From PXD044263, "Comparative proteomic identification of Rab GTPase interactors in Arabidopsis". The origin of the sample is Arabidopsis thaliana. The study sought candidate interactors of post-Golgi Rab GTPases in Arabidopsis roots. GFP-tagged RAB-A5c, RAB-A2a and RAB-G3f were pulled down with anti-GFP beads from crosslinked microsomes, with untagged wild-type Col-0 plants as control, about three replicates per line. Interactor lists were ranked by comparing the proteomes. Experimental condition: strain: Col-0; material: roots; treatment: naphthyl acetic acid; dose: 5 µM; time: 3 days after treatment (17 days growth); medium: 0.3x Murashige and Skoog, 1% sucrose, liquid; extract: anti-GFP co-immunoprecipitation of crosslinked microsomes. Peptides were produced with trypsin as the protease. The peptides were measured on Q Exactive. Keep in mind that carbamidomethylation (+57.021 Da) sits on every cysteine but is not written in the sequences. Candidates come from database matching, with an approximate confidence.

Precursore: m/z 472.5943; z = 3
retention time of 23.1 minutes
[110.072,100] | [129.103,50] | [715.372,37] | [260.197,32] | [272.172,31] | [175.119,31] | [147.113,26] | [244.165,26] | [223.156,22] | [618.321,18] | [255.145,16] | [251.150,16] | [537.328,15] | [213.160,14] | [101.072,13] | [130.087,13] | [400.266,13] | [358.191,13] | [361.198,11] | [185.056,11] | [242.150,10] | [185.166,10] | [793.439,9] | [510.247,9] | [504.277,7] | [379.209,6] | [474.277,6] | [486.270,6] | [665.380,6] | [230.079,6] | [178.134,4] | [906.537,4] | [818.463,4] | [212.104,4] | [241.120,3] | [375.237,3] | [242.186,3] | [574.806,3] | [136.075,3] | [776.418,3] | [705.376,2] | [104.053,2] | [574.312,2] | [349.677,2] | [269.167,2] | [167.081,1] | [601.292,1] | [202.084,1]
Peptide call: HLQMIQQHKPR (99%)
Mods: none; Formula: C61H102N22O15S; Monoisotopic mass: 1414.7616 Da; Intensity explained: 51%; Cleavages seen: 9 of 10; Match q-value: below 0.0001
Ions assigned: Q immonium 101.072 | M immonium 104.053 | H immonium 110.072 | y1 175.119 | a2 223.156 | internal LQ 242.150 | b2 251.150 | y2-NH3 255.145 | y4++ 269.167 | y2 272.172 | b3-H2O 361.198 | b3 379.209 | y3 400.266 | b4 510.247 | y4 537.328 | y9-NH3++ 574.806 | y5 665.380 | y6-NH3 776.418 | y6 793.439 | y7 906.537